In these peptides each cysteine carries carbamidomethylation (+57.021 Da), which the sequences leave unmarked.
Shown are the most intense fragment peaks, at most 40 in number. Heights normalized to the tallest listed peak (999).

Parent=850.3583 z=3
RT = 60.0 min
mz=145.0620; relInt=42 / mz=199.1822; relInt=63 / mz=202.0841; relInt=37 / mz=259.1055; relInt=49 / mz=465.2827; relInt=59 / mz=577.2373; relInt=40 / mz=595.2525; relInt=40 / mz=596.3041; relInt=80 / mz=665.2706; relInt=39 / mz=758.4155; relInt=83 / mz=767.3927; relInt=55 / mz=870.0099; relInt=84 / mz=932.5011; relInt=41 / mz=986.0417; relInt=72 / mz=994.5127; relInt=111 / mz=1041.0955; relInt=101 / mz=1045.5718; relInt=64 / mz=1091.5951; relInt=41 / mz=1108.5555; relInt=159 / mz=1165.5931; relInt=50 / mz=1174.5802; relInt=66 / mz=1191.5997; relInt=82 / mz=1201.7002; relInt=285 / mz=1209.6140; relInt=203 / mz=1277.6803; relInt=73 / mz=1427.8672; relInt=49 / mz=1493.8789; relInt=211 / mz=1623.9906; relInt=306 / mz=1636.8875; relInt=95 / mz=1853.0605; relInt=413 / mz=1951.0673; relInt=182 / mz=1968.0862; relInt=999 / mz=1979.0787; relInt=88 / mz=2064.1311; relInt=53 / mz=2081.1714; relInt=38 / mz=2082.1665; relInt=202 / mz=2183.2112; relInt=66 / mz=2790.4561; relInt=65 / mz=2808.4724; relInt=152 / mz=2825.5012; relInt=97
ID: GGGGSFGYSYGGGSGGGFSASSLGGGFGGGS (0.60); alternatively something unlisted (0.40)
Precursor neutral mass: 2548.053 Da
Interpreted peaks:
y8+	595.2525
y2-H2O+	145.0620
y3-H2O+	202.0841
y4-H2O+	259.1055
y8-H2O+	577.2373
b8-H2O+	665.2706

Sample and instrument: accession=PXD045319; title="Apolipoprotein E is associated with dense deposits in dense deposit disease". The sample originates from Homo sapiens. The proteins had been digested by trypsin.